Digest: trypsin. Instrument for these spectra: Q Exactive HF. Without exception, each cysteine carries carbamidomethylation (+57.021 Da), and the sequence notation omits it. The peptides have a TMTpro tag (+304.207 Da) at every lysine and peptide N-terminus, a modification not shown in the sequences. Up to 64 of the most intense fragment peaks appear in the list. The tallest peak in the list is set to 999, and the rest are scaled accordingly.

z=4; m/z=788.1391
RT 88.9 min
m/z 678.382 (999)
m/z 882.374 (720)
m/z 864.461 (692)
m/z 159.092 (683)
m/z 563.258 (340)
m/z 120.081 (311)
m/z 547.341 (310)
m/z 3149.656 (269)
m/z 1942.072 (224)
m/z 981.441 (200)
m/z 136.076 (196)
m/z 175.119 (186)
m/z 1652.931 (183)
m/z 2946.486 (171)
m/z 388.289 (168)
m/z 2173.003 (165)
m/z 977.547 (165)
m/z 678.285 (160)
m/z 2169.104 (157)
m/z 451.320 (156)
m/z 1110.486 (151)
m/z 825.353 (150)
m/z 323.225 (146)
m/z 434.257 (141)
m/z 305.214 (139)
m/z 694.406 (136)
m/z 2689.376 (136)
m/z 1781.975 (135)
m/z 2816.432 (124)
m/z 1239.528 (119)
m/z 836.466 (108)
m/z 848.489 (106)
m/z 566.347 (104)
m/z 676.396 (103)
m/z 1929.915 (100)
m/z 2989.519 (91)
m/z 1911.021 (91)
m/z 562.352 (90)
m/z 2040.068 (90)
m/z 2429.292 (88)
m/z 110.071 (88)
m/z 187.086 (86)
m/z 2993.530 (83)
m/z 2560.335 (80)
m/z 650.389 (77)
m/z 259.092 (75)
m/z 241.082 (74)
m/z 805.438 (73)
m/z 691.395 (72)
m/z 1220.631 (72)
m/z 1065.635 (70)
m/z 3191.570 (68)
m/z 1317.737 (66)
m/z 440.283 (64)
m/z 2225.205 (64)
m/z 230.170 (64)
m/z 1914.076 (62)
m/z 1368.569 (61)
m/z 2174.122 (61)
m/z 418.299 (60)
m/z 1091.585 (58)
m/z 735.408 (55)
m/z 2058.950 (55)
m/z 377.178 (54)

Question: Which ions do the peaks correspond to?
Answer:
y1 +R: 175.119
y3 +SD: 377.178
y4 +W: 563.258
y5 +D: 678.285
y6 +F: 825.353
y7 +G: 882.374
y8 +V: 981.441
y9 +E: 1110.486
y10 +E: 1239.528
y11 +E: 1368.569
y13 +KE: 1929.915
y14 +E: 2058.950
y15 +N: 2173.003
b1 +E: 434.257
b2 +L: 547.341
b3 +M: 678.382
b4 +W: 864.461
b5 +L: 977.547
b6 +N: 1091.585
b7 +E: 1220.631
b8 +K: 1652.931
b9 +E: 1781.975
b10 +E: 1911.021
b11 +E: 2040.068
b12 +E: 2169.104
a3: 650.389
a4: 836.466
int(EE-H2O): 241.082
int(EE): 259.092
int(EK): 562.352
int(NEK): 676.396
int(EKE): 691.395
int(NEKE): 805.438
imm(F): 120.081
imm(W): 159.092
tag ion: 305.214

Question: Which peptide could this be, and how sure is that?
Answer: ELMWLNEKEEEEVGFDWSDR - confident, 99%

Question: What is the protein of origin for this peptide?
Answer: Plectin (Plec, P30427), residues 768 to 787.

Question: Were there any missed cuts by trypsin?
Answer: The sequence shows 1: after K8.